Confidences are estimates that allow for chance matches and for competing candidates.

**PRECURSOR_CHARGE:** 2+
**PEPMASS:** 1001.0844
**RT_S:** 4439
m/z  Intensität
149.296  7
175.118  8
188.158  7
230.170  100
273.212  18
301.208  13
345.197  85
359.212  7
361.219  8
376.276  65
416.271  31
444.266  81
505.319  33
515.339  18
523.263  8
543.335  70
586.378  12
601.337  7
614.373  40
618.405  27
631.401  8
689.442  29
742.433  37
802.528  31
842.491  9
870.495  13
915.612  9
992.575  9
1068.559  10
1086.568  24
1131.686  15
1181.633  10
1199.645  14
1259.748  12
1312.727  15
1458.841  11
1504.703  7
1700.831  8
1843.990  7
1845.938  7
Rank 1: [TMT6plex]-DVVAQQESILALEK[TMT6plex] (99%)
Mods: a TMT 6/10/11-plex tag on the N-terminus and a TMT 6/10/11-plex tag on K14
Elemental formula: C83[13C]8H155N19[15N]2O28
Calculated mass: 2000.1560 Da
Precursor error: -0.9 ppm
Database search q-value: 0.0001
Measured neutral mass: 2000.154 Da
Ion assignments:
- y1, 376.276
- y2, 505.319
- y3, 618.405
- y4, 689.442
- y5, 802.528
- y6, 915.612
- y8, 1131.686
- y9, 1259.748
- y11, 1458.841
- b1, 345.197
- b2, 444.266
- b3, 543.335
- b4, 614.373
- b5, 742.433
- b6, 870.495
- b8, 1086.568
- b9, 1199.645
- b10, 1312.727
- b8-H2O, 1068.559
- b9-H2O, 1181.633
- a2, 416.271
- a3, 515.339
- a4, 586.378
- a6, 842.491
- precursor-NH3²⁺, 992.575
- cleaved tag, 230.170

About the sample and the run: The study covers Homo sapiens and Mus musculus. Sample details: method: TMT isobaric labelling, high pH reversed-phase fractionation, nanoLC-MS/MS DDA; fraction: fraction 11. The peptides come from proteins digested with trypsin. Tandem mass spectra were obtained by HCD.